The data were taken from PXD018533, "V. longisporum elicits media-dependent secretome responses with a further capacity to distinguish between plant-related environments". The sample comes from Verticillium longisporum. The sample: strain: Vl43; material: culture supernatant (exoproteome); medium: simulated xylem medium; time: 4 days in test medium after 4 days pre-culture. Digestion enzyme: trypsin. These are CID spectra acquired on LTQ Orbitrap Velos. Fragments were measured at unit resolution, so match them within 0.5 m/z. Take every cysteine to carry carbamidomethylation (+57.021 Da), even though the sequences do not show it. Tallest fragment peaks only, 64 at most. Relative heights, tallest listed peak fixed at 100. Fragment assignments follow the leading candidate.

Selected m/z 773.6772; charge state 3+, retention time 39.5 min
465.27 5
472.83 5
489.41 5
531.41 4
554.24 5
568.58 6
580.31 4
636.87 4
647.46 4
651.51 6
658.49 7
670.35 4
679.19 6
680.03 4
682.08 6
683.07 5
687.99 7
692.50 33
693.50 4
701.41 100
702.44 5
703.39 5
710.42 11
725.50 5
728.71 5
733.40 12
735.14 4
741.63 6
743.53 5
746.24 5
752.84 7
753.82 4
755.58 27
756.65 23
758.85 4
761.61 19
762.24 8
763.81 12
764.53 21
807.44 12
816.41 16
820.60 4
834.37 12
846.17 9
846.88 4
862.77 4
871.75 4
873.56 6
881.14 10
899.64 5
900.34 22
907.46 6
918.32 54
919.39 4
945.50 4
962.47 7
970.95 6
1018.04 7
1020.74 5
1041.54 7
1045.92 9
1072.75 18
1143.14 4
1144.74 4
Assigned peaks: y3 at 489.41 | y5 at 733.40 | y6 at 834.37 | y7 at 962.47 | y12(2+) at 701.41 | y15(2+) at 881.14 | b8 at 918.32 | y12-H2O(2+) at 692.50 | y14-H2O(2+) at 807.44 | b8-H2O at 900.34 | y14(2+) or y6-H2O at 816.41 | b19(2+) or b10 at 1072.75 | b8 13C at 919.39
Proposed peptides:
  ATWEAETEPGADVQTDEQWR	0.99
Modifications: none
Monoisotopic mass: 2318.0087 Da
Precursor mass error: +0.4 ppm
Share of listed intensity explained: 47%
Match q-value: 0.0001
Neutral mass: 2318.010 Da
Residues the ladder does not order: A1-A5, E6-E8, P9-V13, D16-E17, Q18-R20